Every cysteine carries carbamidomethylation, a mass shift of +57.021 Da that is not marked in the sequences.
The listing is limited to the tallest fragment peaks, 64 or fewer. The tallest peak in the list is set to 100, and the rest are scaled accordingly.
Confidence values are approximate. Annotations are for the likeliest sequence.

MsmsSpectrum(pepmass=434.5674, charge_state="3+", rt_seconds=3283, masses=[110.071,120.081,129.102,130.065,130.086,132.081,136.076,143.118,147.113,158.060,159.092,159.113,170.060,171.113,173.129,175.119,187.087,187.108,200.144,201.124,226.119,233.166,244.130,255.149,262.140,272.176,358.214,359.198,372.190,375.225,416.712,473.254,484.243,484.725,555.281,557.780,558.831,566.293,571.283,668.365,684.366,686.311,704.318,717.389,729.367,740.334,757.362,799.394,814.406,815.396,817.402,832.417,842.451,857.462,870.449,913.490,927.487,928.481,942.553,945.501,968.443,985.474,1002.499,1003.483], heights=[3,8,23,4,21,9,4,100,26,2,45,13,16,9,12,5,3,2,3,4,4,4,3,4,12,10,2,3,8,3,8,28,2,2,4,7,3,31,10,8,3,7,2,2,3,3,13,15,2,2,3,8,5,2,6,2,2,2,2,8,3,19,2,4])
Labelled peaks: 129.102 is y1-H2O | 130.086 is y1-NH3 | 143.118 is a2 | 147.113 is y1 | 159.092 is W immonium | 171.113 is b2 | 244.130 is y2-H2O | 262.140 is y2 | 359.198 is y6++ | 375.225 is y3 | 416.712 is y7++ | 473.254 is y8++ | 557.780 is y9-NH3++ | 566.293 is y9++ | 717.389 is y6 | 814.406 is y7-H2O | 815.396 is y7-NH3 | 832.417 is y7 | 927.487 is y8-H2O | 928.481 is y8-NH3 | 945.501 is y8
Possible identities:
1. GIWLDRGELDK, probability 99%
Formula: C58H92N16O18; Calculated mass: 1300.6776 Da; Error: +2.2 ppm; Explained intensity: 59%; Cleavages seen: 7 of 10; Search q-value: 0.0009; Protein: Transcription factor zinc-finger domain-containing protein (GQ588_08550, A0A857DJ93); Protein positions: 28-38; Protein's organism: Dehalobacter restrictus; Order not fixed by the main ion series: G1-I2, R6-E8

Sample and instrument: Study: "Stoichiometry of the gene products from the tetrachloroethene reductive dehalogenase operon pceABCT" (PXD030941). Species sampled: Dehalobacter restrictus. Enzymatic digestion was performed using trypsin. MS2 spectra: HCD, acquired on Orbitrap Exploris 480.